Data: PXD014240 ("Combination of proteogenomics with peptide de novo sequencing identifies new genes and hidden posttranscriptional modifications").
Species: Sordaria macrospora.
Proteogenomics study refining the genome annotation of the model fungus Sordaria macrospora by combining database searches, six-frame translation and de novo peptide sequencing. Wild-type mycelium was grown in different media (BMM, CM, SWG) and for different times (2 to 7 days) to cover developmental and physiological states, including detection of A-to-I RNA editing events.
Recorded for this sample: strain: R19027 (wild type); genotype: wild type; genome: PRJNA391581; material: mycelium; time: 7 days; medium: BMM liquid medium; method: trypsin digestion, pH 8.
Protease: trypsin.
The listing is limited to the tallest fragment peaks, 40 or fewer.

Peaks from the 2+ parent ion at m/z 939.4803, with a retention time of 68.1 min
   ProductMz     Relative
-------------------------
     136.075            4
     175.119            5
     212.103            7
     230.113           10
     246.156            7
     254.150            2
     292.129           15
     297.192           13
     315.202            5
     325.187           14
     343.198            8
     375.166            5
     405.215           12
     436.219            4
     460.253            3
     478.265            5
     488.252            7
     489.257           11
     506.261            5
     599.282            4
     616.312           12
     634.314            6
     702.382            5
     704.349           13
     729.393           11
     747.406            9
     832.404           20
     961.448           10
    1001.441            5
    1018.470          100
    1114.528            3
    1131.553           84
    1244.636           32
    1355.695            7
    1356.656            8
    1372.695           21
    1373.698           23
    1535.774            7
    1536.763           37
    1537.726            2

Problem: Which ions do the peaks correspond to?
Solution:
175.12	y1
246.16	y2
489.26	y4
704.35	y6
832.40	y7
961.45	y8
1018.47	y9
1131.55	y10
1244.64	y11
1372.70	y12
230.11	b3
343.20	b4
506.26	b5
634.31	b6
747.41	b7
1001.44	y9-NH3
1114.53	y10-NH3
212.10	b3-H2O
325.19	b4-H2O
488.25	b5-H2O
616.31	b6-H2O
729.39	b7-H2O
315.20	a4
478.27	a5
292.13	internal-YQ
405.22	internal-IYQ
136.08	imm Y
1373.70	y12 isotope

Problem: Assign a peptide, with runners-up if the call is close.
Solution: AGTIYQIIGEQSQGWAR (confident, 99%)

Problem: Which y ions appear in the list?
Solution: y1, y2, y4, y6, y7, y8, y9, y10, y11 and y12.